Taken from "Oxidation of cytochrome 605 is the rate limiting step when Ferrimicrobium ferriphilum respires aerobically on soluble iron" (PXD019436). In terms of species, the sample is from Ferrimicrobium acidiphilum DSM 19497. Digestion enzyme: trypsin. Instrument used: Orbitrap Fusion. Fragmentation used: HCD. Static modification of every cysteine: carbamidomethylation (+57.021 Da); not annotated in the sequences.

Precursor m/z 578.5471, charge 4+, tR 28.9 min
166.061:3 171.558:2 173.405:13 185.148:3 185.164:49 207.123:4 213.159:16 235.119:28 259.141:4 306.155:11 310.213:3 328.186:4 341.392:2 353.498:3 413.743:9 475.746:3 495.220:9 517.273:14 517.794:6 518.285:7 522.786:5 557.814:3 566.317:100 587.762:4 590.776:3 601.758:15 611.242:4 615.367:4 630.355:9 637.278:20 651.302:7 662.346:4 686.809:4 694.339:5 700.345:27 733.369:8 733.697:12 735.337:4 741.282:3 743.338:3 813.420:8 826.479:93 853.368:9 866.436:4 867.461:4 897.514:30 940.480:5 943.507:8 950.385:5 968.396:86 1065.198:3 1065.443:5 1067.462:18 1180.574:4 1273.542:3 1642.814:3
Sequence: LVDSDGVHELDPHAPVLPTGSR
Reliability: 90%
Competing matches: -
Mods: none; Elemental formula: C100H159N29O34; Calculated mass: 2310.1604 Da; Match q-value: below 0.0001; From protein: Short-chain-fatty-acid--CoA ligase (fadK1, A0A0D8FRB2); Species: Ferrimicrobium acidiphilum; Residues whose order the peaks leave open: S4-V7, H8-D11, P15-V16, P18-R22
Peak assignments:
166.061 3 ?
171.558 2 ?
173.405 13 ?
185.148 3 ?
185.164 49 a2
207.123 4 internal PH-28
213.159 16 b2
235.119 28 internal PH
259.141 4 y5^2+
306.155 11 internal PHA
310.213 3 internal PVL
328.186 4 b3
341.392 2 ?
353.498 3 ?
413.743 9 y8^2+
475.746 3 ?
495.220 9 internal HELD
517.273 14 y5
517.794 6 y10^2+
518.285 7 ?
522.786 5 ?
557.814 3 ?
566.317 100 y11^2+
587.762 4 ?
590.776 3 b11^2+
601.758 15 ?
611.242 4 ?
615.367 4 ?
630.355 9 y6
637.278 20 ?
651.302 7 ?
662.346 4 ?
686.809 4 ?
694.339 5 ?
700.345 27 y20^3+
733.369 8 y21^3+
733.697 12 y21^3+ isotope
735.337 4 ?
741.282 3 ?
743.338 3 ?
813.420 8 y15^2+
826.479 93 y8
853.368 9 ?
866.436 4 ?
867.461 4 ?
897.514 30 y9
940.480 5 y18-17^2+
943.507 8 ?
950.385 5 ?
968.396 86 ?
1065.198 3 ?
1065.443 5 ?
1067.462 18 ?
1180.574 4 ?
1273.542 3 ?
1642.814 3 ?